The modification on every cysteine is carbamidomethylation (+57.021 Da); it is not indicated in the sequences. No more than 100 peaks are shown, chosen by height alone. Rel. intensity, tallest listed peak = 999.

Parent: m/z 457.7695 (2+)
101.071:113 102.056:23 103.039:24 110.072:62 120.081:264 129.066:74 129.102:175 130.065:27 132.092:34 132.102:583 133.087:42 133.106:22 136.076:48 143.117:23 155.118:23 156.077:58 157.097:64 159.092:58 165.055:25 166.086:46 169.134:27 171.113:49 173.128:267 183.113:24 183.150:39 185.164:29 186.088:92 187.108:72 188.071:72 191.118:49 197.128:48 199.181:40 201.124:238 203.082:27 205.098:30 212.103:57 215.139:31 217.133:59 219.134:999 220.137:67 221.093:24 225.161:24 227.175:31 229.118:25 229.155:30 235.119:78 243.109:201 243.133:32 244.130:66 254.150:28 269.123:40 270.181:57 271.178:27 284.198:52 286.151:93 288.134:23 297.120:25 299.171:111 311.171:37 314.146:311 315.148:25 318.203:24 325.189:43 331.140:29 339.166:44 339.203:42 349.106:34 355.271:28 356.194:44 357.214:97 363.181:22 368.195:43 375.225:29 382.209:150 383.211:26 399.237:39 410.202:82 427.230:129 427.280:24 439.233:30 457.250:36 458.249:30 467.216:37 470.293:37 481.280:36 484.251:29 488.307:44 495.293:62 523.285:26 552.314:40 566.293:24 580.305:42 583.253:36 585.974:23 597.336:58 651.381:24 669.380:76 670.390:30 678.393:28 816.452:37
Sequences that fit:
1. GANAILGVSL	0.99
Formula: C40H71N11O13
Matched intensity: 59%
Backbone bonds with an ion: 8 of 9
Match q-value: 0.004
Order not shown by the fragments: G1-A2
Peak labels:
132.10,y1
219.13,y2
318.20,y3
375.23,y4
488.31,y5
129.07,b2
243.11,b3
314.15,b4
427.23,b5
597.34,b7
201.12,y2-H2O
357.21,y4-H2O
470.29,y5-H2O
297.12,b4-NH3
410.20,b5-NH3
523.29,b6-NH3
580.31,b7-NH3
678.39,b8-H2O
101.07,a2
286.15,a4
399.24,a5
129.10,int GV-CO
143.12,int LG-CO
157.10,int GV
171.11,int LG
186.09,int AN
187.11,int VS
199.18,int IL-CO
227.18,int IL
244.13,int GVS
270.18,int LGV
284.20,int ILG
299.17,int NAI
133.11,y1 M+1
220.14,y2 M+1
315.15,b4 M+1

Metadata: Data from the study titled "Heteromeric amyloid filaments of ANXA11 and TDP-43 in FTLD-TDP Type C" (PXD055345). Sample organism: Homo sapiens. Conditions of this sample: material: prefrontal cortex, sarkosyl-insoluble filament extract; clinical group: FTLD-TDP type C; extract: sarkosyl-insoluble, chymotrypsin digest; fraction: 3. The digesting enzyme was chymotrypsin. Mass spectrometer Q Exactive Plus, fragmentation HCD.